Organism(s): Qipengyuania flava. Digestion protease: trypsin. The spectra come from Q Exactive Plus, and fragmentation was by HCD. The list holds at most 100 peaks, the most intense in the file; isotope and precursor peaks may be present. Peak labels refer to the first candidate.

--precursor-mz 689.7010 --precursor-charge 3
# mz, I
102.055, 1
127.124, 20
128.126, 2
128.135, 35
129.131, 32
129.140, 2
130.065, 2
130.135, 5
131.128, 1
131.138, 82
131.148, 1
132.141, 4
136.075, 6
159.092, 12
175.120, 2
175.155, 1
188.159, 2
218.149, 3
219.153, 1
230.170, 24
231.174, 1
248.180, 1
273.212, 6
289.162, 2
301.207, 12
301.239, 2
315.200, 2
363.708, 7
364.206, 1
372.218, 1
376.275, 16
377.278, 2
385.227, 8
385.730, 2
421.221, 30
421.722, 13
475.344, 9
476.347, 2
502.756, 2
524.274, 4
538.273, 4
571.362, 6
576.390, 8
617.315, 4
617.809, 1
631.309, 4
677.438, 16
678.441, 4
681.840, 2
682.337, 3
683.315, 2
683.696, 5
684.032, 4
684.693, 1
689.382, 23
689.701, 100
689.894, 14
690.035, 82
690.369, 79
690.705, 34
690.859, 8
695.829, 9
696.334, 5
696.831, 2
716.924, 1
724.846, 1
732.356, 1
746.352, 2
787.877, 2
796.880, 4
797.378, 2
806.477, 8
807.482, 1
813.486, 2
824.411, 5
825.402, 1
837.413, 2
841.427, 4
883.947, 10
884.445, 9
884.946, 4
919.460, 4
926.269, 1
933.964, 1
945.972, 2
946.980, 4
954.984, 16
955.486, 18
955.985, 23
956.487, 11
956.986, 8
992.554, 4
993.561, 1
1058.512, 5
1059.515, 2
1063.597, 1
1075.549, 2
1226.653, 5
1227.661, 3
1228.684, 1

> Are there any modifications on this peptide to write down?
Yes - a TMT 6/10/11-plex tag on the N-terminus and a TMT 6/10/11-plex tag on K14.

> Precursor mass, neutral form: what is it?
2066.081 Da; that is (m/z − 1.00728) times 3.

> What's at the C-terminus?
Lysine [K].

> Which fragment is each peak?
376.275 y1, 475.344 y2, 576.390 y3, 677.438 y4, 806.477 y5, 992.554 y6, 1063.597 y7, 1226.653 y8, 883.947 y13^2, 301.207 b1, 363.708 b5^2, 841.427 b6, 421.221 b6^2, 502.756 b7^2, 1075.549 b8, 538.273 b8^2, 631.309 b9^2, 695.829 b10^2, 746.352 b11^2, 796.880 b12^2, 824.411 b6-NH3, 1058.512 b8-NH3, 787.877 b12-H2O^2, 837.413 b13-H2O^2, 273.212 a1, 683.696 p-H2O^3, 689.701 p^3, 102.055 immonium E, 136.075 immonium Y, 159.092 immonium W, 230.170 intact tag, 127.124 tag reporter, 128.126 tag reporter, 128.135 tag reporter, 129.131 tag reporter, 129.140 tag reporter, 130.135 tag reporter, 131.138 tag reporter, 131.148 tag reporter, 132.141 tag reporter M+1, 231.174 intact tag M+1, 364.206 b5^2 M+1, 377.278 y1 M+1, 421.722 b6^2 M+1, 476.347 y2 M+1, 678.441 y4 M+1, 684.032 p-H2O^3 M+1, 690.035 p^3 M+1, 690.369 p^3 M+2, 690.705 p^3 M+3, 696.334 b10^2 M+1, 696.831 b10^2 M+2, 797.378 b12^2 M+1, 807.482 y5 M+1, 884.445 y13^2 M+1, 884.946 y13^2 M+2, 993.561 y6 M+1, 1059.515 b8-NH3 M+1, 1227.661 y8 M+1

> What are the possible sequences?
(tmt)-APGRDDYAWETTVK(tmt) (confidence 0.99)

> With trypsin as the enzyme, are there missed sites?
1: after R4.

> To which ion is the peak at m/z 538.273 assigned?
The identity of the m/z 538.273 peak is b8^2: the first 8 residues (APGRDDYA), charge 2+.